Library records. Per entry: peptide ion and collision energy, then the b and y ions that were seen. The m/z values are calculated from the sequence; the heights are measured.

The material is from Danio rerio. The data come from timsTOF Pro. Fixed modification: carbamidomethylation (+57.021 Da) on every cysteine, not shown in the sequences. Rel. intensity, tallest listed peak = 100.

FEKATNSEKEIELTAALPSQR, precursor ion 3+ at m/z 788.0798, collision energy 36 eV
* 244.135=100 [y4 2+]
* 277.118=88 [b2]
* 300.677=100 [y5 2+]
* 303.178=42 [y2]
* 371.714=85 [y7 2+]
* 390.210=85 [y3]
* 487.262=75 [y4]
* 518.259=49 [b9 2+]
* 582.780=61 [b10 2+]
* 600.346=25 [y5]
* 671.383=90 [y6]
* 691.341=21 [b6]
* 703.844=75 [b12 2+]
* 728.412=50 [y13 2+]
* 742.421=25 [y7]
* 760.386=85 [b13 2+]
* 810.909=48 [b14 2+]
* 843.468=61 [y8]
* 846.428=51 [b15 2+]
* 881.947=49 [b16 2+]
* 907.416=40 [b8]
* 943.995=79 [y17 2+]
* 956.552=36 [y9]
* 1043.561=81 [y19 2+]
* 1085.595=44 [y10]
* 1164.553=23 [b10]
* 1198.679=11 [y11]

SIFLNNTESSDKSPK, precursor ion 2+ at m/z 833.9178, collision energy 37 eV
* 244.166=37 [y2]
* 348.192=74 [b3]
* 459.293=40 [y4]
* 461.276=100 [b4]
* 574.320=56 [y5]
* 575.319=16 [b5]
* 661.352=42 [y6]
* 689.362=14 [b6]
* 748.384=58 [y7]
* 877.426=27 [y8]
* 978.474=15 [y9]
* 1092.517=14 [y10]
* 1206.560=15 [y11]
* 1208.543=29 [b11]

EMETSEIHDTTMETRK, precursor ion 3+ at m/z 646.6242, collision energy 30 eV
* 261.090=6 [b2]
* 303.214=12 [y2]
* 332.676=24 [y5 2+]
* 383.200=10 [y6 2+]
* 390.133=13 [b3]
* 404.262=26 [y3]
* 491.181=6 [b4]
* 491.237=11 [y8 2+]
* 533.304=32 [y4]
* 559.767=56 [y9 2+]
* 578.213=8 [b5]
* 587.240=10 [b10 2+]
* 616.309=32 [y10 2+]
* 664.345=23 [y5]
* 680.830=45 [y11 2+]
* 724.346=70 [y12 2+]
* 765.392=22 [y6]
* 774.870=100 [y13 2+]
* 839.391=83 [y14 2+]
* 866.440=7 [y7]
* 896.380=11 [b15 2+]
* 904.911=4 [y15 2+]
* 981.467=11 [y8]
* 1118.526=13 [y9]
* 1173.473=2 [b10]
* 1274.521=5 [b11]

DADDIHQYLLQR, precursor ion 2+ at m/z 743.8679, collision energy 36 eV
* 302.098=38 [b3]
* 303.178=62 [y2]
* 416.262=72 [y3]
* 417.125=100 [b4]
* 529.346=78 [y4]
* 530.209=37 [b5]
* 667.268=64 [b6]
* 692.409=39 [y5]
* 795.327=22 [b7]
* 820.468=85 [y6]
* 957.526=45 [y7]
* 958.390=26 [b8]
* 1070.611=8 [y8]
* 1071.474=31 [b9]
* 1185.637=24 [y9]
* 1312.617=9 [b11]

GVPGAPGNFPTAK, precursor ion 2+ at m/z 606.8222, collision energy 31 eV
* 319.198=26 [y3]
* 382.208=71 [b5]
* 416.250=65 [y4]
* 479.261=100 [b6]
* 536.283=27 [b7]
* 563.319=60 [y5]
* 650.326=100 [b8]
* 677.362=56 [y6]
* 734.383=26 [y7]
* 831.436=28 [y8]
* 894.447=28 [b10]
* 902.473=12 [y9]
* 959.495=56 [y10]
* 1056.547=13 [y11]

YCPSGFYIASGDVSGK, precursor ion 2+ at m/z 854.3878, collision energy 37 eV
* 291.166=47 [y3]
* 324.101=62 [b2]
* 505.262=64 [y5]
* 508.186=39 [b4]
* 562.283=15 [y6]
* 565.208=39 [b5]
* 649.315=47 [y7]
* 712.276=71 [b6]
* 720.352=30 [y8]
* 833.436=62 [y9]
* 875.339=100 [b7]
* 988.423=30 [b8]
* 996.500=32 [y10]
* 1287.622=29 [y13]
* 1384.674=47 [y14]
* 1417.609=32 [b13]

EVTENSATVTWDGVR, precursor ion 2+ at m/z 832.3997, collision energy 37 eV
* 331.209=100 [y3]
* 446.236=81 [y4]
* 459.209=60 [b4]
* 573.251=38 [b5]
* 632.315=60 [y5]
* 660.284=16 [b6]
* 731.321=59 [b7]
* 733.363=63 [y6]
* 832.368=49 [b8]
* 832.431=51 [y7]
* 1205.591=14 [y11]